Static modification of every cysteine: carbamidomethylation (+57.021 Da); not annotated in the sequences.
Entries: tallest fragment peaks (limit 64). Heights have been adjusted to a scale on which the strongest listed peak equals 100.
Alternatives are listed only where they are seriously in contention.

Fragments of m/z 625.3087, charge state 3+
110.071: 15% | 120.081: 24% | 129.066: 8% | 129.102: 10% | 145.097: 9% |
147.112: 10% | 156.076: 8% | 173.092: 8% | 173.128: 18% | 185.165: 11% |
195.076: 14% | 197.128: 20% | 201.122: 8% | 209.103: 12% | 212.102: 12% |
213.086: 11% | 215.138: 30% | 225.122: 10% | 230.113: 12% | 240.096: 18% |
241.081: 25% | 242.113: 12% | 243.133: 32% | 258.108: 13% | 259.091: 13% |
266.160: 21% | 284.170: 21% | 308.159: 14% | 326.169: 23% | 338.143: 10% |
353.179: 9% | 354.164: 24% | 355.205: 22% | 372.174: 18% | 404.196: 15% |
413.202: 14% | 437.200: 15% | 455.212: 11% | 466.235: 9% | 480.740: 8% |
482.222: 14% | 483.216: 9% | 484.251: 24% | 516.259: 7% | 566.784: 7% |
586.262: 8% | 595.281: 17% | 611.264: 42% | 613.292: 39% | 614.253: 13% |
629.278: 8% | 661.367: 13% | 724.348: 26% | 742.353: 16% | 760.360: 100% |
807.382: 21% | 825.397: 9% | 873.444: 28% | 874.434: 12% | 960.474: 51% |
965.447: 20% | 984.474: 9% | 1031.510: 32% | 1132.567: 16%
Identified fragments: 147.112 y1 | 284.170 y2 | 355.205 y3 | 484.251 y4 | 613.292 y5 | 760.360 y6 | 873.444 y7 | 960.474 y8 | 480.740 y8^2 | 1031.510 y9 | 516.259 y9^2 | 1132.567 y10 | 566.784 y10^2 | 258.108 b2 | 629.278 b5 | 742.353 b6 | 129.102 y1-H2O | 266.160 y2-H2O | 466.235 y4-H2O | 595.281 y5-H2O | 372.174 y6-NH3^2 | 240.096 b2-H2O | 241.081 b2-NH3 | 353.179 b3-H2O | 354.164 b3-NH3 | 482.222 b4-H2O | 611.264 b5-H2O | 724.348 b6-H2O | 825.397 b7-H2O | 230.113 a2 | 145.097 TA-CO internal | 173.092 TA internal | 173.128 SL-CO internal | 197.128 LT-H2O internal | 201.122 SL internal | 209.103 AH internal | 215.138 LT internal | 225.122 EL-H2O internal | 243.133 EL internal | 259.091 EE internal | 338.143 EAH internal | 110.071 Imm-H | 120.081 Imm-F
Proposed peptide: QELEELTASLFEEAHK (high, 99%)
Mods: none
Chemical formula: C82H128N20O30
Calculated monoisotopic mass: 1872.9105 Da
Precursor mass error: -3.3 ppm
Share of listed intensity explained: 76%
Bond coverage: 12 of 15
Precursor neutral mass: 1872.904 Da
Order taken from the database: Q1-E2, L3-E5

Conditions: The sample originates from Homo sapiens. The fragmentation method was HCD.